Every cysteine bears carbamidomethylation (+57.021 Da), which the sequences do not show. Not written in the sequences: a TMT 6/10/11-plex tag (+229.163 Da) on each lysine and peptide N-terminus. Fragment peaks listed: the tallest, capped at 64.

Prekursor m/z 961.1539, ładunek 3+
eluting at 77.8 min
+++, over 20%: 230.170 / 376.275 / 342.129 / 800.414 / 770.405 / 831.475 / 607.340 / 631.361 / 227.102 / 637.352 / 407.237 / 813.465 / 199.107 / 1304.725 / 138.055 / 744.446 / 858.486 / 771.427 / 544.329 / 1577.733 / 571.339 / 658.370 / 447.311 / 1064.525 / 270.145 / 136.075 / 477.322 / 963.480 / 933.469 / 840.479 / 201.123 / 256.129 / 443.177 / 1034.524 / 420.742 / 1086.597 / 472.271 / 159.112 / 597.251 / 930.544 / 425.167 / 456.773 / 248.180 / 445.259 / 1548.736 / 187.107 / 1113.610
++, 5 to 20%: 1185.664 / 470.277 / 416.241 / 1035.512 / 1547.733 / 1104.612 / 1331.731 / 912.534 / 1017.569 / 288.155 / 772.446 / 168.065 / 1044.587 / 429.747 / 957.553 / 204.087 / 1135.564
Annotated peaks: y(1) +K = 376.275 | y(2) +T = 477.322 | y(3) +C = 637.352 | y(4) +Y = 800.414 | y(5) +Y = 963.480 | y(6) +T = 1064.525 | y(7) +A = 1135.564 | y(11) = 1577.733 | b(2) +SQ = 445.259 | b(3) +V = 544.329 | b(4) +S = 631.361 | b(5) +L = 744.446 | b(6) +S = 831.475 | b(7) +V = 930.544 | b(8) +S = 1017.569 | b(9) +S = 1104.612 | b(11) +VT = 1304.725 | b(6)-H2O = 813.465 | b(7)-H2O = 912.534 | b(9)-H2O = 1086.597 | b(10)-H2O = 1185.664 | internal-SLS-H2O = 270.145 | internal-SLS = 288.155 | internal-PED = 342.129 | internal-TPED = 443.177 | imm. Y = 136.075 | cleaved tag = 230.170
Proposed peptide: SQVSLSVSSVTPEDTATYYCTK
Match confidence: 99%
Runners-up: none found
Precursor mass error: -2.4 ppm
Backbone bonds with an ion: 16 of 21
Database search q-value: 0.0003
From protein: Ig heavy chain variable region (A0A6B9SCE5)
Location: 76-97
Precursor neutral mass: 2880.440 Da
Order not shown by the fragments: S1-Q2, V10-T11, P12-T15

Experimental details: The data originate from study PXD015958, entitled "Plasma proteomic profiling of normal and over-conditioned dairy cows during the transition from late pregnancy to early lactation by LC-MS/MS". This one is from Bos taurus. Sample conditions: strain: Holstein; material: blood plasma. Protease for the digest: trypsin. For these measurements the instrument was Q Exactive Plus.